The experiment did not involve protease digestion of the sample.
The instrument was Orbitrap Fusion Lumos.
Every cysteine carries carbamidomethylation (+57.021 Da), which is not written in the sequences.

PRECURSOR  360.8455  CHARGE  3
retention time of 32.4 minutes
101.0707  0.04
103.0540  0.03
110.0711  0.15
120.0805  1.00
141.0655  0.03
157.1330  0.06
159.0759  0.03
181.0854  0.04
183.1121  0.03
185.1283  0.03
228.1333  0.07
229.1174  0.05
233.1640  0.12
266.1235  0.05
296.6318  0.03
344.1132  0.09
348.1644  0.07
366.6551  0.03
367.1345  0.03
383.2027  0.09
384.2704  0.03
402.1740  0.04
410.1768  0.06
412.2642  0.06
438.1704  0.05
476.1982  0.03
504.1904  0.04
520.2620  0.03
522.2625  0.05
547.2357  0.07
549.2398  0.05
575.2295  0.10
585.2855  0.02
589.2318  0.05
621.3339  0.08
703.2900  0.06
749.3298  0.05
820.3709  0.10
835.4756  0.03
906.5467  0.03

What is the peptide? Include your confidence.
FLADNHHQV, almost certain, 99%

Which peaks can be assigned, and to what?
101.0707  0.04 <Imm-Q>
103.0540  0.03 <?>
110.0711  0.15 <Imm-H>
120.0805  1.00 <Imm-F>
141.0655  0.03 <?>
157.1330  0.06 <internal LA-CO>
159.0759  0.03 <?>
181.0854  0.04 <?>
183.1121  0.03 <?>
185.1283  0.03 <internal LA>
228.1333  0.07 <y2-H2O>
229.1174  0.05 <y2-NH3>
233.1640  0.12 <a2>
266.1235  0.05 <internal HQ>
296.6318  0.03 <?>
344.1132  0.09 <?>
348.1644  0.07 <?>
366.6551  0.03 <y6-NH3^2+>
367.1345  0.03 <internal DNH>
383.2027  0.09 <y3>
384.2704  0.03 <?>
402.1740  0.04 <y7-NH3^2+>
410.1768  0.06 <?>
412.2642  0.06 <?>
438.1704  0.05 <internal ADNH>
476.1982  0.03 <?>
504.1904  0.04 <?>
520.2620  0.03 <y4>
522.2625  0.05 <?>
547.2357  0.07 <?>
549.2398  0.05 <?>
575.2295  0.10 <?>
585.2855  0.02 <?>
589.2318  0.05 <?>
621.3339  0.08 <?>
703.2900  0.06 <?>
749.3298  0.05 <y6>
820.3709  0.10 <y7>
835.4756  0.03 <?>
906.5467  0.03 <?>

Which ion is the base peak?
What appears at m/z 120.0805 is Imm-F, namely the immonium ion of phenylalanine.